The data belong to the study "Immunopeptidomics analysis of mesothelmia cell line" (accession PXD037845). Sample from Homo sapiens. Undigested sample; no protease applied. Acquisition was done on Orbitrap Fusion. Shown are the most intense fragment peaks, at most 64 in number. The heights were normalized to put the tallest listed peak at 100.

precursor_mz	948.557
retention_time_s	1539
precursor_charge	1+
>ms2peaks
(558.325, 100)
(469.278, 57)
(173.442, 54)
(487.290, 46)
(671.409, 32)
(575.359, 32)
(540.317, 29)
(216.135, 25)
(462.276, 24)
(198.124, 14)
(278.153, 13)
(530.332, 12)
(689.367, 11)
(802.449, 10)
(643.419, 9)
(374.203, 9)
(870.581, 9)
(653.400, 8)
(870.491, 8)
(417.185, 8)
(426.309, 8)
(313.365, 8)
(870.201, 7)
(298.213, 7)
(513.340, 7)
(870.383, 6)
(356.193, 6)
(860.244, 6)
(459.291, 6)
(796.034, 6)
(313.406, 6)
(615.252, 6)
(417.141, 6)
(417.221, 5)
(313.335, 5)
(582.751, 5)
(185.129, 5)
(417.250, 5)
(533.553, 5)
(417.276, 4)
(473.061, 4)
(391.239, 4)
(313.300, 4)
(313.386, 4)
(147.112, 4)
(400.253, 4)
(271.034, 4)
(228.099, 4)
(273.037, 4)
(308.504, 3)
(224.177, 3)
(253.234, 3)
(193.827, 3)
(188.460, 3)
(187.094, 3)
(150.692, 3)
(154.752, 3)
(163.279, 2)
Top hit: ASSKLAIMK - 0.99
Molecular formula: C41H77N11O12S | Theoretical neutral mass: 947.5474 Da | Cleavages seen: 5 of 8 | Protein match: Replication factor C subunit 1 (RFC1, P35251) | Location: 315-323 | Measured neutral mass: 947.550 Da | Residues whose order the peaks leave open: A1-K4
Annotated peaks: y1 (147.11), LA internal (185.13), SK-H2O internal (198.12), SK internal (216.14), y2 (278.15), LAI internal (298.21), b4-H2O (356.19), b4 (374.20), y3 (391.24), SKLA internal (400.25), KLAI internal (426.31), a5 (459.29), y4 (462.28), b5-H2O (469.28), b5 (487.29), a6 (530.33), b6-H2O (540.32), b6 (558.33), y5 (575.36), a7 (643.42), b7-H2O (653.40), b7 (671.41), b8 (802.45)